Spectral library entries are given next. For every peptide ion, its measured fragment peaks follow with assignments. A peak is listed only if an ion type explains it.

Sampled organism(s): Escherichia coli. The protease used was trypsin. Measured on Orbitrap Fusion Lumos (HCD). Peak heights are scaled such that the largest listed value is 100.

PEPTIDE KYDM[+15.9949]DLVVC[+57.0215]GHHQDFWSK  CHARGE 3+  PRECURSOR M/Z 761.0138
234.146 37 y2+
407.194 18 b3+
420.226 12 y3+
567.296 34 y4+
700.816 13 y11++
739.683 88 precursor-CH4SO+++
755.342 100 precursor-NH3+++
810.381 23 y6+
857.872 34 b14++
931.409 29 b15++
947.444 24 y7+
963.440 17 y16-CH4SO++
995.438 21 y16++
1024.451 20 b16++
1044.970 15 y17-CH4SO++
1045.472 31 y17-CH4SO++ isotope
1067.967 20 b17++
1076.970 66 y17++
1400.619 15 y11+
1499.700 14 y12+
Est. probability: 0.99

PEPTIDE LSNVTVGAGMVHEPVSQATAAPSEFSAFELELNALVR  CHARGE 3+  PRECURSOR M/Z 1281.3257
175.120 13 y1+
274.188 9 y2+
296.125 5 internal-PSE-H2O
297.157 5 b3-H2O+
314.136 7 internal-PSE
315.168 10 b3+
386.242 8 a4+
387.273 7 y3+
414.236 9 b4+
458.311 8 y4+
461.205 6 internal-PSEF
497.274 7 b5-H2O+
515.285 5 b5+
572.354 15 y5+
596.343 9 b6-H2O+
614.353 6 b6+
685.438 16 y6+
814.482 22 y7+
889.452 7 b18++
911.476 46 y16++
927.566 22 y8+
930.971 7 b19-H2O++
939.977 6 b19++
946.995 13 y17++
966.490 14 b20-H2O++
975.495 17 b20++
1002.008 15 b21-H2O++
1002.508 20 b21-NH3++
1011.014 46 b21++
1056.609 24 y9+
1203.677 32 y10+
1241.110 5 b25++
1274.715 19 y11+
1295.646 11 b13+
1311.641 4 b27-NH3++
1361.746 26 y12+
1393.682 4 b28++
1491.768 8 b15+
1492.771 9 b15+ isotope
1508.816 19 y13+
1550.778 5 y29++
1614.808 8 y31++
1615.310 24 y31++ isotope
1637.856 5 y14+
1706.861 5 b17+
1724.889 6 y15+
1777.895 5 b18+
1821.943 100 y16+
1892.979 19 y17+
1949.979 9 b20+
1964.014 7 y18+
Est. probability: 0.99

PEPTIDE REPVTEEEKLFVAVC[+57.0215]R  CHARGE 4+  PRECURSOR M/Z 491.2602
171.113 3 internal-VA
175.120 6 y1+
203.103 3 internal-TE-CO
217.613 9 y3++
231.098 6 internal-TE
253.132 18 y4++
283.159 5 b5-H2O++
286.152 19 b2+
292.165 10 b5++
302.667 7 y5++
318.124 4 y2-NH3+
335.151 34 y2+
347.681 5 b6-H2O++
383.205 25 b3+
434.220 55 y3+
454.279 10 a4+
482.274 54 b4+
486.595 3 b12+++
486.758 14 precursor-H2O++++
487.009 18 precursor-NH3++++
494.256 9 y12+++
496.791 4 y8++
505.257 100 y4+
510.274 3 b13+++
549.777 4 b9++
552.307 3 y9-H2O++
561.313 8 y9++
565.311 12 b5-H2O+
583.322 15 b5+
597.314 12 b10-H2O++
604.326 22 y5+
606.320 35 b10++
616.829 10 y10-H2O++
625.834 24 y10++
670.848 5 b11-H2O++
679.854 76 b11++
690.356 33 y11++
712.365 10 b6+
720.383 3 b12-H2O++
729.389 32 b12++
740.880 37 y12++
751.395 17 y6+
764.907 11 b13++
841.408 6 b7+
864.479 10 y7+
970.451 13 b8+
1098.546 5 b9+
Est. probability: 0.99

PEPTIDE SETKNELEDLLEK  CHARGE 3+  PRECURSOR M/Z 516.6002
189.088 41 a2+
201.124 3 internal-DL-CO
217.083 42 b2+
229.119 3 internal-DL
230.151 8 internal-TK
243.135 2 internal-EL
258.146 7 y2-H2O+
276.156 12 y2+
336.155 6 b6-H2O++
345.160 10 b6++
358.162 5 internal-LED
389.241 14 y3+
392.697 5 b7-H2O++
401.702 7 b7++
430.244 3 y7++
457.219 3 b8-H2O++
466.224 6 b8++
471.247 3 internal-LEDL
473.237 4 internal-ETKN
502.326 11 y4+
510.597 37 precursor-H2O+++
523.737 3 b9++
560.270 3 b5+
615.834 10 y10++
617.352 38 y5+
657.353 9 y11-H2O++
666.359 100 y11++
671.302 6 b6-H2O+
689.312 43 b6+
721.875 6 y12-H2O++
728.385 8 y6-H2O+
730.880 7 y12++
746.396 77 y6+
784.387 3 b7-H2O+
802.397 7 b7+
859.480 11 y7+
988.523 4 y8+
1046.467 4 b9+
1102.565 16 y9+
Est. probability: 0.99

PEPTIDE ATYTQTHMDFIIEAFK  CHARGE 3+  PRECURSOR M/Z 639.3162
155.082 1 b2-H2O+
173.093 22 b2+
230.114 2 internal-TQ
237.124 8 internal-TY-CO
239.115 1 internal-TH
247.109 1 internal-TY-H2O
265.119 4 internal-TY
294.182 4 y2+
318.146 9 b3-H2O+
365.220 5 y3+
437.204 2 b4+
494.263 5 y4+
581.954 13 y14+++
607.347 11 y5+
615.636 4 y15+++
615.971 5 y15+++ isotope
625.818 6 y10++
633.312 24 precursor-H2O+++
633.646 36 precursor-NH3+++
655.300 1 b11++
676.341 9 y11++
720.431 4 y6+
731.366 5 y12-H2O++
731.862 6 y12-NH3++
740.371 9 y12++
781.890 3 y13-H2O++
782.391 4 y13-H2O++ isotope
790.895 45 y13++
863.421 10 y14-H2O++
867.500 4 y7+
872.426 85 y14++
872.927 100 y14++ isotope
913.945 2 y15-H2O++
922.951 10 y15++
982.527 7 y8+
1049.438 1 b9+
1113.567 7 y9+
1196.506 2 b10+
1250.623 4 y10+
1351.673 3 y11+
Est. probability: 0.99